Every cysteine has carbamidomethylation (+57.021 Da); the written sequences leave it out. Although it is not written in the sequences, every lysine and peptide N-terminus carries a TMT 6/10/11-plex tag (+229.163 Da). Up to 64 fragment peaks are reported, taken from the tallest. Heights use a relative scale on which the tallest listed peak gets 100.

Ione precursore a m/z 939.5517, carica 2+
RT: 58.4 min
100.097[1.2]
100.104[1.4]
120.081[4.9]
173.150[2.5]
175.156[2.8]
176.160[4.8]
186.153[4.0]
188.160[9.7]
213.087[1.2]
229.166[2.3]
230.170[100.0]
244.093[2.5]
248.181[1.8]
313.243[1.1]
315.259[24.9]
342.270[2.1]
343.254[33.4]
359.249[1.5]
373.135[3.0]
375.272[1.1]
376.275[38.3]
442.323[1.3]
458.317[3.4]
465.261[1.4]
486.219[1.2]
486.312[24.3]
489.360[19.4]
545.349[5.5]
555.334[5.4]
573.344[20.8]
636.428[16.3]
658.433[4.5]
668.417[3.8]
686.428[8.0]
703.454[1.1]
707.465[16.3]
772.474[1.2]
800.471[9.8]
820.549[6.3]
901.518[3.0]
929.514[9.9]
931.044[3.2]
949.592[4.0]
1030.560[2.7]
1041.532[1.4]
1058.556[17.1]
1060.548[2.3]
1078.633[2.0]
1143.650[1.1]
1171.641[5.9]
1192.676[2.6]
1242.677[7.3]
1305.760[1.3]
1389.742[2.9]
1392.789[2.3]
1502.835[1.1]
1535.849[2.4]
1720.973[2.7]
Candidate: IE[Methyl]SLNEEIAFLK, good
Chemical formula: C81[13C]8H146N16[15N]2O25; Mass error: -1.4 ppm; Matched intensity: 90%; Bonds covered: 11 of 11; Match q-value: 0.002; Protein match: Desmin (Des, P31001); Protein positions: 228-239; Taxon: Mus musculus; Neutral mass: 1877.089 Da; Order not shown by the fragments: none
Ions assigned: immonium F at 120.081; whole tag at 230.170; int(NE) at 244.093; a1 at 315.259; b1 at 343.254; y1-NH3 at 359.249; int(NEE) at 373.135; y1 at 376.275; a2 at 458.317; int(LNEE) at 486.219; b2 at 486.312; y2 at 489.360; a3 at 545.349; b3-H2O at 555.334; b3 at 573.344; y3 at 636.428; a4 at 658.433; b4-H2O at 668.417; b4 at 686.428; y4 at 707.465; a5 at 772.474; b5 at 800.471; y5 at 820.549; a6 at 901.518; b6 at 929.514; precursor-NH3 2+ at 931.044; y6 at 949.592; a7 at 1030.560; b7-NH3 at 1041.532; b7 at 1058.556; y7 at 1078.633; a8 at 1143.650; b8 at 1171.641; y8 at 1192.676; b9 at 1242.677; y9 at 1305.760; b10 at 1389.742; y10 at 1392.789; b11 at 1502.835; y11 at 1535.849

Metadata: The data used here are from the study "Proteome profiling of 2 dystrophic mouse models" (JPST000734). Species sampled: Mus musculus. Recorded for this sample: strain: C57BL/6 background; material: tibialis anterior muscle; health: mixed: healthy and Duchenne muscular dystrophy models; multiplexed genotypes: wild type, mdx, mdx52 (3 mice each); fraction: IEF fraction 56. The proteins had been digested by trypsin. The instrument in this experiment was Q Exactive; ions were fragmented by HCD.